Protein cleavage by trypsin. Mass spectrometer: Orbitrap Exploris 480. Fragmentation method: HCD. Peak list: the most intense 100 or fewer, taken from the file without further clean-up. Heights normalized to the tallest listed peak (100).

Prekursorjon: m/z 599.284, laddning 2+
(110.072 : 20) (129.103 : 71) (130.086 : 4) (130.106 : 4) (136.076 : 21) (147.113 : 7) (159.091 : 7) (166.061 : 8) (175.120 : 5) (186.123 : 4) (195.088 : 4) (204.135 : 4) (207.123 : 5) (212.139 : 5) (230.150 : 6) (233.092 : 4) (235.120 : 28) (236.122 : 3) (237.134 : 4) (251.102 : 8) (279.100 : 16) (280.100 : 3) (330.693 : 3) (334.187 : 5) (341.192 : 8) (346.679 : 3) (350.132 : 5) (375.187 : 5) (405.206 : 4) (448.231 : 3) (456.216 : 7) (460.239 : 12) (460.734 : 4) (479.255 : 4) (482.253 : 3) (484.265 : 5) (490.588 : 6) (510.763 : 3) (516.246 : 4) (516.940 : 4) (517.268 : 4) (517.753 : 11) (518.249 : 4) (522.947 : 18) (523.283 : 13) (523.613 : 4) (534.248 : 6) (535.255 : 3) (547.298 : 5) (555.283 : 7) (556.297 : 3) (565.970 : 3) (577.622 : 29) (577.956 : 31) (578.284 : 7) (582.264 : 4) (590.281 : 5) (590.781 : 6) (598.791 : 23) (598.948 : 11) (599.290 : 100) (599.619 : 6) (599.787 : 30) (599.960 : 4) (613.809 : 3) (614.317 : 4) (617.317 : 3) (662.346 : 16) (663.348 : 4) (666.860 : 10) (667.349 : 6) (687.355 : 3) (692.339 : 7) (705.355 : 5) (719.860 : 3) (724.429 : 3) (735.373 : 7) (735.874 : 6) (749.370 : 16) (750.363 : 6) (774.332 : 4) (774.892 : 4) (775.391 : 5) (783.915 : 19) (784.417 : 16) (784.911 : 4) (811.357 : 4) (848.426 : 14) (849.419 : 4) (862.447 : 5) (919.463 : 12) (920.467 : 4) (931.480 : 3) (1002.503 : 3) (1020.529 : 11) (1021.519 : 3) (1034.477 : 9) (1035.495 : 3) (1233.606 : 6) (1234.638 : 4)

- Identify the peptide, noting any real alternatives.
  YDAWKENGSK
Probability: 99%

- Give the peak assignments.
  y1	147.113
y4	405.206
y5	534.248
y6	662.346
y7	848.426
y8	919.463
y8++	460.239
y9	1034.477
y9++	517.753
b2	279.100
b3	350.132
y1-H2O	129.103
y1-NH3	130.086
y5-H2O	516.246
a2	251.102
parent-H2O++	590.281
Y immonium	136.076
W immonium	159.091
y1-H2O isotope	130.106
b2 isotope	280.100
y5 isotope	535.255
parent-H2O++ isotope	590.781
y6 isotope	663.348
y8 isotope	920.467
Likely co-fragmented peptide: TKPHVNVGTIGHVDHGK, charge 3, m/z 599.33; its peaks: y2 204.135, b2 230.150, y3 341.192, y4 456.216, y7 749.370, y8 862.447